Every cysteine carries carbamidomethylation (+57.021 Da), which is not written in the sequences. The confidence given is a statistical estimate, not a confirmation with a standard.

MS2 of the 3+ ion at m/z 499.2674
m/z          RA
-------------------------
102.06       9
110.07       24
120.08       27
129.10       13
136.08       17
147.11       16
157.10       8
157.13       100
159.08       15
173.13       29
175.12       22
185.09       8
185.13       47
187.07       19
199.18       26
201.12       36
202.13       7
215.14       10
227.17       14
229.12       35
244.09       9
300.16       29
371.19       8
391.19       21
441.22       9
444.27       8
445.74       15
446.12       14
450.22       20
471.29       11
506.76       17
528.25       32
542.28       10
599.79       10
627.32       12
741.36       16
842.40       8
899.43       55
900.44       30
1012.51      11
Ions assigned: y1 +R (175.12), y3 +ES(+79.97) (471.29), y7 (899.43), y7++ (450.22), y8 +L (1012.51), y8++ (506.76), y1-H2O (157.13), y2-H3PO4 (244.09), y3-H3PO4++ (187.07), y7-H2O++ or b12+++ (441.22), y10++ or y11-H3PO4++ (599.79), y7 isotope (900.44)
Suggested sequence: KAVKGLESVLES(+79.97)R [70%] / KAVKGLES(+79.97)VLESR [30%]

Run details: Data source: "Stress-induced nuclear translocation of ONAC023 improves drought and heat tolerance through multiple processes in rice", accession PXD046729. The sample was taken from Oryza sativa. The instrument in this experiment was LTQ Orbitrap Velos. Expect fragment mass errors of up to 0.5 m/z.